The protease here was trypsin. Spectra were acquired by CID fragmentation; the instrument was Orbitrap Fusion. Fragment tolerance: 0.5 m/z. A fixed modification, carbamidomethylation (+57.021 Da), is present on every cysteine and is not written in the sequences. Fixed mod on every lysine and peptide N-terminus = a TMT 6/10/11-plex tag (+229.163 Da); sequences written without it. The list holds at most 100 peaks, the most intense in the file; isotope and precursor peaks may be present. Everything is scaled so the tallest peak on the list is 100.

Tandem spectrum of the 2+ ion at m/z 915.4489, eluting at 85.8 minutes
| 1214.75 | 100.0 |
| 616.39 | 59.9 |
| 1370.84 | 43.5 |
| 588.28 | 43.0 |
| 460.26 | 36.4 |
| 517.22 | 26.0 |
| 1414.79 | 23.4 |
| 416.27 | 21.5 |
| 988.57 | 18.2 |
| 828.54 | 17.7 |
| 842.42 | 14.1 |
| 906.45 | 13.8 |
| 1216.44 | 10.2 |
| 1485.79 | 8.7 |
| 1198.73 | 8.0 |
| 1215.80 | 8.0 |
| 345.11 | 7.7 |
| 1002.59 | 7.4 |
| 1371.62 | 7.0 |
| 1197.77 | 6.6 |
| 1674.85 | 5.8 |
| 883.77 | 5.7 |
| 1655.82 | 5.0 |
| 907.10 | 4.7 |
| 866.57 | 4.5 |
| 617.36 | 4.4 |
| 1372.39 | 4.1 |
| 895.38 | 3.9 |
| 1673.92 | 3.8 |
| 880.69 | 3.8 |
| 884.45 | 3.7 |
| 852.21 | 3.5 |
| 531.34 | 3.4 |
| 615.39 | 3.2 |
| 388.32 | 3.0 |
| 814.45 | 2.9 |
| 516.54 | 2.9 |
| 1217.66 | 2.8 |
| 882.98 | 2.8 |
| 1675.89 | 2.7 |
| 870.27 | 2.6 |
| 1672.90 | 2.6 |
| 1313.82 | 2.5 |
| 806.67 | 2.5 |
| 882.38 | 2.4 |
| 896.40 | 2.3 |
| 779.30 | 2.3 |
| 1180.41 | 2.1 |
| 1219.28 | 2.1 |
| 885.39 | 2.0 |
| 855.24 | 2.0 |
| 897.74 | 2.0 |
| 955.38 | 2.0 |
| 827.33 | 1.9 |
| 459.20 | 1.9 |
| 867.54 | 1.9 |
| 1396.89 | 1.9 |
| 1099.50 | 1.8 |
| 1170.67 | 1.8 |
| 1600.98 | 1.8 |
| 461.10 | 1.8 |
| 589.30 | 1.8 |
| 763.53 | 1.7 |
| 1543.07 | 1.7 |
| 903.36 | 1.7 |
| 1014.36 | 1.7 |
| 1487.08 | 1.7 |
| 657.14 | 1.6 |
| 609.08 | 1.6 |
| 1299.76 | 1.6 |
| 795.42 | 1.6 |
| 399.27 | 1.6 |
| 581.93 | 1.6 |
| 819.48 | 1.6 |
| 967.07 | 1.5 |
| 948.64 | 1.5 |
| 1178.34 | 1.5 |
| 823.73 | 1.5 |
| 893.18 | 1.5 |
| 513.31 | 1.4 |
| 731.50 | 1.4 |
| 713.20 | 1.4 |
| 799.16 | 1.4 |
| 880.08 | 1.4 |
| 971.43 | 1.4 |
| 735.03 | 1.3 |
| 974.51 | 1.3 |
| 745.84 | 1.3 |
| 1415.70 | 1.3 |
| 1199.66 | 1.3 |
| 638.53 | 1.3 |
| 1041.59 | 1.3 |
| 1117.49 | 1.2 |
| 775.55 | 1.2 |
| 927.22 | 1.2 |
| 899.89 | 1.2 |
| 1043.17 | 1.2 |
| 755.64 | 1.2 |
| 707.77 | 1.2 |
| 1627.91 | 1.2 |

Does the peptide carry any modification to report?
Nope.

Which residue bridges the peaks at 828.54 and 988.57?
The match is cysteine (C) with carbamidomethylation: gap 160.03, residue mass 160.03.

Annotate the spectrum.
345.11 is b1, 416.27 is y3, 460.26 is b2, 461.10 is b2+i, 517.22 is b3, 531.34 is y4, 588.28 is a4, 615.39 is y5-NH3, 616.39 is b4, 617.36 is b4+i, 814.45 is a6, 828.54 is y7, 842.42 is b6, 906.45 is p-H2O(2+), 988.57 is y8, 1002.59 is b7, 1197.77 is y10-NH3, 1198.73 is b9, 1199.66 is b9+i, 1214.75 is y10, 1215.80 is y10+i, 1313.82 is y11, 1370.84 is y12, 1414.79 is b11, 1415.70 is b11+i, 1485.79 is y13, 1655.82 is b13

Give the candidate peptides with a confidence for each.
1) DDGVPECPVTDQLR (very strong, 99%)